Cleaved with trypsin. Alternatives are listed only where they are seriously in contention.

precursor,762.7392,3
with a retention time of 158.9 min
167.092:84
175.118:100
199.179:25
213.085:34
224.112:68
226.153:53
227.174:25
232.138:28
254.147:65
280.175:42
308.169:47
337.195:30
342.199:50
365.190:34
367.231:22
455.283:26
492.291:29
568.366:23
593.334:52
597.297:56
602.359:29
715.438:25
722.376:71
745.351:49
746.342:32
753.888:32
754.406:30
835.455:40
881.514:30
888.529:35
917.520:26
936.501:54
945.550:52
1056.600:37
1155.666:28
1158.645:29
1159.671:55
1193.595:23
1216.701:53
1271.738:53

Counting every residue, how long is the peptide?
Number of residues: 20.

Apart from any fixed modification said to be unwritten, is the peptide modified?
Modified: yes (carbamidomethylation on C12).

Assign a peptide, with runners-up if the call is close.
  LLLDLLEAPDPC(cam)TLETFLGR: confident

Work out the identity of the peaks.
y1 (175.12); y2 (232.14); y4 (492.29); y5 (593.33); y6 (722.38); y7 (835.46); y8 (936.50); y10 (1193.60); y10++ (597.30); b2 (227.17); b4 (455.28); b5 (568.37); a2 (199.18); internal-LLD (342.20)

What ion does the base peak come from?
The ion y1 accounts for m/z 175.118: the last residue (R), charge 1+.

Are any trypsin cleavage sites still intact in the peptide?
Missed sites: 0.